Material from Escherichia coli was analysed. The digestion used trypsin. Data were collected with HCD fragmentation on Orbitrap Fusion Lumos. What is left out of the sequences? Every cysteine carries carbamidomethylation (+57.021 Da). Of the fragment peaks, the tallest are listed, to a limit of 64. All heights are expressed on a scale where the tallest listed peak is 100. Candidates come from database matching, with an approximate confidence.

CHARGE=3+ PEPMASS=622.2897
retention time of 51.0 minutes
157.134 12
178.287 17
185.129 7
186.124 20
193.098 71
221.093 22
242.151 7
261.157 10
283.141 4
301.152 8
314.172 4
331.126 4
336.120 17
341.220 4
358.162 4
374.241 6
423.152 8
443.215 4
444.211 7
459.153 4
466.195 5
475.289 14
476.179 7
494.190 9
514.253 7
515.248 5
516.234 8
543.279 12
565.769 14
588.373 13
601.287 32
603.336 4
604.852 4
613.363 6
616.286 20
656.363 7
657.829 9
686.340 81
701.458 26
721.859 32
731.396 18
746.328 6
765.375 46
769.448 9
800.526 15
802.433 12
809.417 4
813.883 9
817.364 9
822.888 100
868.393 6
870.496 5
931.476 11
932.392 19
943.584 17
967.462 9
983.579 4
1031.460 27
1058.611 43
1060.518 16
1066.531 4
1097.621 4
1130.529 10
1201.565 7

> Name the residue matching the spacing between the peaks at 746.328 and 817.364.
The spacing of 71.036 matches alanine (A), whose residue mass is 71.037.

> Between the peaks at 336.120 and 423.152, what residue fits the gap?
Taking the difference yields 87.032, in agreement with serine (S), residue mass 87.032.

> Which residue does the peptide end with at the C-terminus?
The residue is arginine (R).

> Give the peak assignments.
- y6, 746.328
- y7 +A, 817.364
- y8 +D, 932.392
- y9 +V, 1031.460
- y9++, 516.234
- y10 +V, 1130.529
- y10++, 565.769
- y11 +A, 1201.565
- y11++, 601.287
- y12++ +L, 657.829
- y13++ +G, 686.340
- y14++ +A, 721.859
- y15++ +S, 765.375
- y16++ +D, 822.888
- b2 +GY, 221.093
- b3 +D, 336.120
- b4 +S, 423.152
- b5 +A, 494.190
- y8-CH4SO, 868.393
- y9-CH4SO, 967.462
- y10-CH4SO, 1066.531
- y16-H2O++, 813.883
- b5-H2O, 476.179
- a2, 193.098
- a5, 466.195
- prec-H2O+++, 616.286
- int(LA-CO), 157.134
- int(LA), 185.129
- int(AGL), 242.151
- int(VVD), 314.172
- int(DSAG), 331.126
- int(GLAV), 341.220

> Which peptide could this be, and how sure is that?
GYDSAGLAVVDAEGHM(ox)TR (0.99)

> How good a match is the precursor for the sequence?
Taking 622.2880 as the calculated m/z, the error equals +2.8 ppm.

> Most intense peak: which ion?
m/z 822.888: y16++, the last 16 residues (DSAGLAVVDAEGHMTR), charge 2+.

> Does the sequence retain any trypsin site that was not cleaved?
No site was missed.

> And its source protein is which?
Glutamine--fructose-6-phosphate aminotransferase [isomerizing] (glmS, Q8XEG2), residues 28 to 45.